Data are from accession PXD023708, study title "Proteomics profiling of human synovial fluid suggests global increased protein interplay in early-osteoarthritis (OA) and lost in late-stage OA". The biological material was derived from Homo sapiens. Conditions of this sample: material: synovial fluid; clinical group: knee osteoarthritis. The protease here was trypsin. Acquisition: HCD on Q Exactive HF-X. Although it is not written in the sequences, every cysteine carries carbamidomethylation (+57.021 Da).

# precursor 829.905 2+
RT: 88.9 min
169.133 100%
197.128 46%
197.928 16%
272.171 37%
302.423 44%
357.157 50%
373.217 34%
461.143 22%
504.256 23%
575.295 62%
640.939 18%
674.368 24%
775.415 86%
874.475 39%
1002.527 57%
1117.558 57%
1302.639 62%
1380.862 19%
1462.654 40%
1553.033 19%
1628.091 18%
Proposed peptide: PVCGQDQVTVAMTPR (near certain, 99%)
Chemical formula: C68H115N21O23S2
Calculated mass: 1657.7916 Da
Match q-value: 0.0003
Protein match: Prothrombin (F2, P00734)
Organism: Homo sapiens
Order taken from the database: P1-V2, G4-Q5, P14-R15
Annotated peaks: 169.133: a2, 197.128: b2, 272.171: y2, 357.157: b3, 373.217: y3, 461.143: internal CGQD, 504.256: y4, 575.295: y5, 674.368: y6, 775.415: y7, 874.475: y8, 1002.527: y9, 1117.558: y10, 1302.639: y12, 1462.654: y13